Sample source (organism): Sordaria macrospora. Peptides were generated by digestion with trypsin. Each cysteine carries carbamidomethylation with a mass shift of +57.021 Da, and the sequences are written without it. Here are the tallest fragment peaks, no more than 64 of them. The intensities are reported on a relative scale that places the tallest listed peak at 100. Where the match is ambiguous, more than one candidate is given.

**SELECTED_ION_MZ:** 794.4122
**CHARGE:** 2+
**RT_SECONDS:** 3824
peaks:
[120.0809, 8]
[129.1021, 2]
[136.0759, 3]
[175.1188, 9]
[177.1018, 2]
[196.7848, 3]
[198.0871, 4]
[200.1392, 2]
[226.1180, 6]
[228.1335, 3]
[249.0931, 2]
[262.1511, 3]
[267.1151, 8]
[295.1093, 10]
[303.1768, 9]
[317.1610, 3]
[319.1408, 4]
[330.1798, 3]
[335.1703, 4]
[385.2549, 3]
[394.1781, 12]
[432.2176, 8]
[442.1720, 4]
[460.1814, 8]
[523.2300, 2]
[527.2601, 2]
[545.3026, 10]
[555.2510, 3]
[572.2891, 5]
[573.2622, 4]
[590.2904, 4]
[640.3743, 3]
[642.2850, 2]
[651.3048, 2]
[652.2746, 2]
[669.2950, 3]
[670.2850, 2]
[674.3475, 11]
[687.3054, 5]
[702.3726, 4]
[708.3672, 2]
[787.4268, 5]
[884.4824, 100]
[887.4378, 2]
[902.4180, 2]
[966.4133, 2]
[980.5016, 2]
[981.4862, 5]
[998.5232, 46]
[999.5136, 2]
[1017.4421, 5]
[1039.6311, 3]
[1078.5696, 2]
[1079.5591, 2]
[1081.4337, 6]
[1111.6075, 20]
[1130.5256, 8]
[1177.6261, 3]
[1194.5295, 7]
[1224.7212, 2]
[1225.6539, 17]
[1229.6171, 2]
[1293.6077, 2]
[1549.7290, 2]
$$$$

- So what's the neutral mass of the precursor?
  1586.810 Da, from (m/z − 1.00728) × 2.

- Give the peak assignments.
  175.1188  y1 +R
303.1768  y2 +Q
432.2176  y3 +E
545.3026  y4 +I
674.3475  y5 +E
787.4268  y6 +I
884.4824  y7 +P
998.5232  y8 +N
1111.6075  y9 +L
1225.6539  y10 +N
590.2904  b6
980.5016  y8-H2O
981.4862  y8-NH3
198.0871  b3-H2O
460.1814  b5-NH3
572.2891  b6-H2O
573.2622  b6-NH3
687.3054  b7-NH3
200.1392  int. NL-CO
228.1335  int. NL
319.1408  int. GFN
120.0809  imm(F)

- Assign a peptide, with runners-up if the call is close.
  GTGFNLNPIEIEQR
Estimated probability: 99%

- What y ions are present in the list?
  y1, y2, y3, y4, y5, y6, y7, y8, y9 and y10.